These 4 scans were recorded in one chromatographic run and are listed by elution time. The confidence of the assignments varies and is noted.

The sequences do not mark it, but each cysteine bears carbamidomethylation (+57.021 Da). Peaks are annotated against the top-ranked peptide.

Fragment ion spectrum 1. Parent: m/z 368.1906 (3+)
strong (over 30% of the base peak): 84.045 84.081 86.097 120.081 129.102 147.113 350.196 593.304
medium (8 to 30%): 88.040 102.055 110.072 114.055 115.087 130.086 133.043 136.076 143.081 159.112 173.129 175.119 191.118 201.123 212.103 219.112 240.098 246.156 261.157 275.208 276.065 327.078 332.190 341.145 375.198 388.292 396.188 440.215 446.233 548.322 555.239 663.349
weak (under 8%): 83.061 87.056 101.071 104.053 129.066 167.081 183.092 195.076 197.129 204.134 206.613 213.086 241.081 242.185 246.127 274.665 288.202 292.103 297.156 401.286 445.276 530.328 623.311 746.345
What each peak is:
84.045 → immonium E-H2O
84.081 → immonium K-NH3
86.097 → immonium L/I
88.040 → immonium D
101.071 → a1
102.055 → immonium E
129.102 → y1-H2O
130.086 → y1-NH3
133.043 → immonium C(cam)
147.113 → y1
240.098 → b2-H2O
241.081 → b2-NH3
274.665 → y4++
275.208 → y2
341.145 → b3
388.292 → y3
440.215 → b4
548.322 → y4
555.239 → b5
663.349 → y5
ID: QET[-18.0106]VDCLKK (80%); QE[-18.0106]TVDCLKK (5%)
Neutral mass: 1101.550 Da

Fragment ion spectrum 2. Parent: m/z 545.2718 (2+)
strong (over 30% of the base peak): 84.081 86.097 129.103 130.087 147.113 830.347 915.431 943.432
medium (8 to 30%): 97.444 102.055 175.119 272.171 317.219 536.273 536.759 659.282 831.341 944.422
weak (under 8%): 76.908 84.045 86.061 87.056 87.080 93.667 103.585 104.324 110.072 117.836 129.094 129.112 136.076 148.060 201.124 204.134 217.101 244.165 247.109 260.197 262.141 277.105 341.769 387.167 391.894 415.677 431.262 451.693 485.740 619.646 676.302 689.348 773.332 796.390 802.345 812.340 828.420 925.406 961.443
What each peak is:
84.045 → immonium E-H2O
84.081 → immonium K-NH3
86.097 → immonium L/I
87.056 → immonium N
102.055 → immonium E
129.103 → y1-H2O
130.087 → y1-NH3
147.113 → y1
217.101 → a2
260.197 → y2
317.219 → y3
387.167 → b6++
415.677 → b7++
431.262 → y4
536.273 → p-H2O++
536.759 → p-NH3++
659.282 → b5
689.348 → y6
773.332 → b6
812.340 → b7-H2O
828.420 → y7-NH3
830.347 → b7
915.431 → a8
943.432 → b8
ID: [+26.0157]-AM[+15.9949]REENGLK (85%)
Cleavages seen: 5 of 8
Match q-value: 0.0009
Neutral mass: 1088.529 Da

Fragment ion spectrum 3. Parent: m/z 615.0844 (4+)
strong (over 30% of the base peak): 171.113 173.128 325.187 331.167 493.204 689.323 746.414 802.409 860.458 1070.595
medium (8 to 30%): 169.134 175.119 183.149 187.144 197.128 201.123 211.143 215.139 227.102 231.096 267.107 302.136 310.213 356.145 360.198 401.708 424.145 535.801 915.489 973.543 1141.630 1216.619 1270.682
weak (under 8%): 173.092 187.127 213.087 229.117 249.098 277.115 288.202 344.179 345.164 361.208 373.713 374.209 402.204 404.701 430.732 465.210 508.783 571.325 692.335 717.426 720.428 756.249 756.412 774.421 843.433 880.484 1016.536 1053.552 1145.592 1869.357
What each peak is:
173.128 → a2
175.119 → y1
201.123 → b2
288.202 → y2
373.713 → y6++
430.732 → y7++
746.414 → y6
843.433 → y7-NH3
860.458 → y7
ID: VTLN[+0.9840]QTVTILQEKGANLTDELR (20%); VTLNQ[+0.9840]TVTILQEKGANLTDELR (5%)
Neutral mass: 2456.308 Da

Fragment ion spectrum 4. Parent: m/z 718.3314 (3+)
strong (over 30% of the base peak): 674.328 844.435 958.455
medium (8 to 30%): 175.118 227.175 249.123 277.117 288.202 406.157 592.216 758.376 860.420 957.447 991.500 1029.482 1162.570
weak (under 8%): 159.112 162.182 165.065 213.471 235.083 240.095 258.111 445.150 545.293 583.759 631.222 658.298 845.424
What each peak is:
175.118 → y1
758.376 → b8
958.455 → b10
1029.482 → b11
ID: SQSGILDGEAATWSATGEESR at M+1 (40%)
Neutral mass: 2151.972 Da (M+1 peak)

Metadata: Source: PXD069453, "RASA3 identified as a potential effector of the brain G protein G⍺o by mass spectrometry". organism=Mus musculus. Recorded for this sample: material: whole brain lysate immunoprecipitate; treatment: control IgG IP; extract: gel plug in-gel tryptic digest. Proteolysis was carried out with trypsin. Tandem mass spectra were obtained on Q Exactive Plus by means of HCD fragmentation.